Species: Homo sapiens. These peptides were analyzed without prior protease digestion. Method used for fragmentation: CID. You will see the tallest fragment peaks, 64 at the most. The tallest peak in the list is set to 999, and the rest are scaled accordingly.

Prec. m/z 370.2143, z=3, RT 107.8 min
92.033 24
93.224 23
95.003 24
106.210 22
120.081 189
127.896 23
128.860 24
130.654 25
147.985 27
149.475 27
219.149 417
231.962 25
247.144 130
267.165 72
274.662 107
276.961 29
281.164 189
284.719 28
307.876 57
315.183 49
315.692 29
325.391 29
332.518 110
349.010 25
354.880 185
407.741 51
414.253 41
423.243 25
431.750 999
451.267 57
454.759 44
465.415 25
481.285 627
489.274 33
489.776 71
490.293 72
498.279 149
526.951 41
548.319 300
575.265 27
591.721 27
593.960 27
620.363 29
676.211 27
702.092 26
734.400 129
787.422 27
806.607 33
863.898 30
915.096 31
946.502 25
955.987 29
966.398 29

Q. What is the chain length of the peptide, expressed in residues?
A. 8 residues long.

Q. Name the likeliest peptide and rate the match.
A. FVKWPRYI
Confidence in the match: near certain, 99%

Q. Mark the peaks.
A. 451.27 y3 | 548.32 y4 | 274.66 y4²⁺ | 734.40 y5 | 431.75 y6²⁺ | 481.29 y7²⁺ | 247.14 b2 | 281.16 b4²⁺ | 407.74 b6²⁺ | 489.27 b7²⁺ | 423.24 y6-NH3²⁺ | 219.15 a2 | 315.18 int KW | 414.25 int VKW | 120.08 Imm-F